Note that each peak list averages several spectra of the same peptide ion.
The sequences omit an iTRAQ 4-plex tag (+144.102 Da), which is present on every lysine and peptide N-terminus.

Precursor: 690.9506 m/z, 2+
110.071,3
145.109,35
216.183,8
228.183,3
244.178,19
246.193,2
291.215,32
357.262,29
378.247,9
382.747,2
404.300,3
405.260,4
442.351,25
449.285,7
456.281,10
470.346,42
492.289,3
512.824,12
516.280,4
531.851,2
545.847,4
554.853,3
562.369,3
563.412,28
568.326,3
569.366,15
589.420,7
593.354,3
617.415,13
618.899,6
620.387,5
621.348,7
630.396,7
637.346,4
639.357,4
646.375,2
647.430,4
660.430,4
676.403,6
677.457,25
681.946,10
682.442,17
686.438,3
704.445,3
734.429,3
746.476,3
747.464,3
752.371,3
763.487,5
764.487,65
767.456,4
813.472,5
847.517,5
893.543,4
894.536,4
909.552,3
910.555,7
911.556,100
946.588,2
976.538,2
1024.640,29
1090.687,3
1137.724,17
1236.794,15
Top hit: VLIFSNKK
Certainty: 99%
Bonds covered: 7 of 7; Order not fixed by the main ion series: none
Fragment matches: y1 (291.215), y2 (563.412), y3 (677.457), y4 (764.487), y4(2+) (382.747), y5 (911.556), y5(2+) (456.281), y6 (1024.640), y6(2+) (512.824), y7 (1137.724), y7(2+) (569.366), b1 (244.178), b2 (357.262), b3 (470.346), b4 (617.415), b5 (704.445), b7 (1090.687), b7(2+) (545.847), y3-NH3 (660.430), y4-H2O (746.476), y4-NH3 (747.464), y5-H2O (893.543), y5-NH3 (894.536), b5-H2O (686.438), a1 (216.183), a3 (442.351), a4 (589.420), precursor-H2O(2+) (681.946), precursor-NH3(2+) (682.442), internal FSNK (621.348), whole tag (145.109)

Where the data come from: The sample material stems from Plasmodium falciparum. Fragment ions were generated by HCD.